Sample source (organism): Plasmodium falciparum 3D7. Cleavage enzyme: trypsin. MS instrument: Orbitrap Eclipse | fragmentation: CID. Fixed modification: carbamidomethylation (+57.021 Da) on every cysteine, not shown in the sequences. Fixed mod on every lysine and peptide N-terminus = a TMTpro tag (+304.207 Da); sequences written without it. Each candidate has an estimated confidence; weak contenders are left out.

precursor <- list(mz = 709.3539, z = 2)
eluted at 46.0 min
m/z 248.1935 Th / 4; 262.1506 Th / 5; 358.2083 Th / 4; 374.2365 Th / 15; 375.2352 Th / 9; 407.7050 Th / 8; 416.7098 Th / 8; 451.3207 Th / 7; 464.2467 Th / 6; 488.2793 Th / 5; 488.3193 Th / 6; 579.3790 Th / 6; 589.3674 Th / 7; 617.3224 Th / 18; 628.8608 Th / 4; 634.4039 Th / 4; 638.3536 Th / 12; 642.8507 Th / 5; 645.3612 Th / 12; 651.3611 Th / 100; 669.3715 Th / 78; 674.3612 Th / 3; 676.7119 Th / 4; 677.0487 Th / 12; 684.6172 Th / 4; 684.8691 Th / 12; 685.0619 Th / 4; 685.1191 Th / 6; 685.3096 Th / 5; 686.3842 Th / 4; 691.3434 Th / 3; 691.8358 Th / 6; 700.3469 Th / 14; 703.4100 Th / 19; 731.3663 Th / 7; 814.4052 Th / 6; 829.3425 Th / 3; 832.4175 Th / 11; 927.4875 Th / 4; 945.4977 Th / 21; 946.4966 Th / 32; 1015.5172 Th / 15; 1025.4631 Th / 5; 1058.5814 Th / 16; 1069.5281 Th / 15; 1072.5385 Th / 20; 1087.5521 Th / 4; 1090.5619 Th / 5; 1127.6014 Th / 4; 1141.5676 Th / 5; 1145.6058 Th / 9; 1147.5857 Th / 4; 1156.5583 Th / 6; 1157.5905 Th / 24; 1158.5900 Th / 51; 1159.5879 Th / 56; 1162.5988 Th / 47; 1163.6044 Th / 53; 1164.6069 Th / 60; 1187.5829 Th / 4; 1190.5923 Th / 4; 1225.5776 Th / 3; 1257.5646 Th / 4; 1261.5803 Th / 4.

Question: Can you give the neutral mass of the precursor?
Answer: 1416.693 Da. Working: subtract the proton mass 1.00728 from the m/z, then multiply by 2.

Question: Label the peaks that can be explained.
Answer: 262.1506 [y2] | 375.2352 [y3] | 488.3193 [y4] | 589.3674 [y5] | 703.4100 [y6] | 946.4966 [y8] | 829.3425 [b4] | 1156.5583 [b7] | 358.2083 [y3-NH3] | 686.3842 [y6-NH3] | 488.2793 [b2-H3PO4] | 617.3224 [b3-H3PO4] | 731.3663 [b4-H3PO4] | 832.4175 [b5-H3PO4] | 945.4977 [b6-H3PO4] | 1025.4631 [b6-H2O] | 1058.5814 [b7-H3PO4] | 1145.6058 [b8-H3PO4] | 1225.5776 [b8-H2O] | 700.3469 [prec-H2O^2]

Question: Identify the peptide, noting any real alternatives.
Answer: S[Phospho]NENTIISR
P(correct): 99%